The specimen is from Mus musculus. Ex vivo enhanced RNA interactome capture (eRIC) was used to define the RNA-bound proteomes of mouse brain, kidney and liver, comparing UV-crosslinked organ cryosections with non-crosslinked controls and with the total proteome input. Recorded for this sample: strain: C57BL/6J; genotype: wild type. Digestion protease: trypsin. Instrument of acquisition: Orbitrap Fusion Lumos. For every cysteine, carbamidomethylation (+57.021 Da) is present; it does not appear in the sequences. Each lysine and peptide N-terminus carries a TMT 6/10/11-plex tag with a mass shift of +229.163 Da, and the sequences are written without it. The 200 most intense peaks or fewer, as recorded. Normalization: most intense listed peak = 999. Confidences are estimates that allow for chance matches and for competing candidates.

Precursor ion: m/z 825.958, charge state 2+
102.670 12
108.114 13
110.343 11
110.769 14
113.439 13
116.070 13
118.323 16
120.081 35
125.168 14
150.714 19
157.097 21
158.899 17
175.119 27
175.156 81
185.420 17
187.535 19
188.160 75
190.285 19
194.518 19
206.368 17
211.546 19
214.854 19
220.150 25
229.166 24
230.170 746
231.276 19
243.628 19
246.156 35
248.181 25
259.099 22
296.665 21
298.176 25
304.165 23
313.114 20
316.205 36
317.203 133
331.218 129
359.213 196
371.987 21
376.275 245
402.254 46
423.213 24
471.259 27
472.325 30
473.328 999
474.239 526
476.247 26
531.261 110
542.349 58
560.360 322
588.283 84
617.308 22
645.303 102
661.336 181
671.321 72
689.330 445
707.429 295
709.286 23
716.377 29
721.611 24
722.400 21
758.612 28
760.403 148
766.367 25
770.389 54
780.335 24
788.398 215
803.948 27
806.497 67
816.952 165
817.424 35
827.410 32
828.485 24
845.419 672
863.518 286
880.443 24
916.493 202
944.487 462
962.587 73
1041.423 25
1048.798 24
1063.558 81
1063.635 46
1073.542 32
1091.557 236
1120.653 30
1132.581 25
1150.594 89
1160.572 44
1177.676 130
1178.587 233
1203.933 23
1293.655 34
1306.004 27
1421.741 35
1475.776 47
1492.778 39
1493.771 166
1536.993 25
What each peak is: 376.275: y1 | 473.328: y2 | 560.360: y3 | 707.429: y4 | 806.497: y5 | 863.518: y6 | 962.587: y7 | 1063.635: y8 | 1120.653: y9 | 1177.676: y10 | 359.213: b1 | 474.239: b2 | 531.261: b3 | 588.283: b4 | 689.330: b5 | 788.398: b6 | 845.419: b7 | 944.487: b8 | 1091.557: b9 | 1178.587: b10 | 542.349: y3-H2O | 671.321: b5-H2O | 770.389: b6-H2O | 1073.542: b9-H2O | 1160.572: b10-H2O | 331.218: a1 | 661.336: a5 | 760.403: a6 | 817.424: a7 | 916.493: a8 | 1063.558: a9 | 1150.594: a10 | 816.952: parent-H2O^2 | 157.097: internal VG | 304.165: internal GVF | 120.081: imm. F | 230.170: whole tag
Match: EDGGTVGVFSPK, 99%
Calculated monoisotopic mass: 1649.9030 Da
Share of listed intensity explained: 80%
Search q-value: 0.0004
Protein match: Kinesin-like protein KIF1C (Kif1c, O35071)
Position in protein: 485-496
Measured neutral mass: 1649.901 Da
Residues whose order the peaks leave open: none